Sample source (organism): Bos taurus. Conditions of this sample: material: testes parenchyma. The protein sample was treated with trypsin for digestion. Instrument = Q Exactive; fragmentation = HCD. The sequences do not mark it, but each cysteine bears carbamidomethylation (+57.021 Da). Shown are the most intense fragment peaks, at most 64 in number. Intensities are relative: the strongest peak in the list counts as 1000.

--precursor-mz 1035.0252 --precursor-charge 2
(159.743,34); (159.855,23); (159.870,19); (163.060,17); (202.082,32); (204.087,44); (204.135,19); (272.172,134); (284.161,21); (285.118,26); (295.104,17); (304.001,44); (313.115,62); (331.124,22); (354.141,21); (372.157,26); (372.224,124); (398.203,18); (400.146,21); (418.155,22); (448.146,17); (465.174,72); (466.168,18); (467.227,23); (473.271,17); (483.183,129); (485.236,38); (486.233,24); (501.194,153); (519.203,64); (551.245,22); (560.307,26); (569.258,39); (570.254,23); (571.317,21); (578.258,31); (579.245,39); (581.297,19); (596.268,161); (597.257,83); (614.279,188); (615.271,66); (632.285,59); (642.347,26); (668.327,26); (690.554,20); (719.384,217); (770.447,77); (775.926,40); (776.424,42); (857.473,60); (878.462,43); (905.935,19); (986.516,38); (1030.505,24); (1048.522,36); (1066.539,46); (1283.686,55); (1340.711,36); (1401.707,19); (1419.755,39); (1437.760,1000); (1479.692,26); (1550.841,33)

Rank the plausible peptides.
* ESNSTIPGPSLESPISTPAGK - almost certain

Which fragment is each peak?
[(202.082, "internal SN"), (204.135, "y2"), (313.115, "b3-H2O"), (331.124, "b3"), (372.224, "y4"), (400.146, "b4-H2O"), (418.155, "b4"), (473.271, "y5"), (501.194, "b5-H2O"), (519.203, "b5"), (560.307, "y6"), (581.297, "internal PGPSLE"), (614.279, "b6-H2O"), (615.271, "b6-NH3"), (632.285, "b6"), (642.347, "y13++"), (719.384, "y15++"), (770.447, "y8"), (775.926, "y16++"), (776.424, "y16++ iso1"), (857.473, "y9"), (986.516, "y10"), (1283.686, "y13"), (1340.711, "y14"), (1419.755, "y15-H2O"), (1437.760, "y15"), (1550.841, "y16")]

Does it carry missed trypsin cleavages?
No site was missed.

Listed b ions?
b3, b4, b5 and b6.

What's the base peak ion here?
The m/z 1437.760 peak is y15, meaning the last 15 residues (PGPSLESPISTPAGK), charge 1+.

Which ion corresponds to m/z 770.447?
At m/z 770.447 the ion is y8, which denotes the last 8 residues (PISTPAGK), charge 1+.